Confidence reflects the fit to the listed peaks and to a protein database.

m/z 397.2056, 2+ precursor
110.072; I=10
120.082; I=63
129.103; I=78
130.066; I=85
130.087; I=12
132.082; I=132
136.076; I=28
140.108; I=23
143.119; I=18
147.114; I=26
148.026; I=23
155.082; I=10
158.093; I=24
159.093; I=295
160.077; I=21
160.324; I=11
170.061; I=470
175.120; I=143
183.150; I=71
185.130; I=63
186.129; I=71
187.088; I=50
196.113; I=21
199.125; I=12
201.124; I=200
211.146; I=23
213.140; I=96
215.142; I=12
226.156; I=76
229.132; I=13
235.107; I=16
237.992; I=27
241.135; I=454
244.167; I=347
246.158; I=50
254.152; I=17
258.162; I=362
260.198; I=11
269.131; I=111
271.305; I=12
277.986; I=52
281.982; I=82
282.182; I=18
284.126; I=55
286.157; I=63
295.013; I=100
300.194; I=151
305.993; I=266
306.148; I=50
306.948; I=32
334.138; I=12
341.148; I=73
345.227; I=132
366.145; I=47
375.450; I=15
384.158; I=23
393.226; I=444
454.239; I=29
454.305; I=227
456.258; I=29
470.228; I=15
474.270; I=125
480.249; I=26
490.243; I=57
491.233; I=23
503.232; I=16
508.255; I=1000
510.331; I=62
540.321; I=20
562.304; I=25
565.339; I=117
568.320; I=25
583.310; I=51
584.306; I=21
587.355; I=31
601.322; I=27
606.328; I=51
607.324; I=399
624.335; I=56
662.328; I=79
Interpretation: WVDFAR
Conf.: high
Next best: nothing close
PTMs: none | Formula: C38H52N10O9 | Calculated monoisotopic mass: 792.3919 Da | Precursor error: +6.0 ppm | Bond coverage: 5 of 5 | Protein: Branched-chain alpha-ketoacid dehydrogenase kinase (BCKDK, O14874) | Species: Homo sapiens | Order not shown by the fragments: none
What each peak is: 175.120 -> y1; 246.158 -> y2; 393.226 -> y3; 508.255 -> y4; 607.324 -> y5; 286.157 -> b2; 158.093 -> y1-NH3; 229.132 -> y2-NH3; 490.243 -> y4-H2O; 258.162 -> a2; 120.082 -> immonium F; 159.093 -> immonium W

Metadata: Organism of origin: Homo sapiens. Digestion of the proteins employed trypsin. Which fragmentation method? HCD.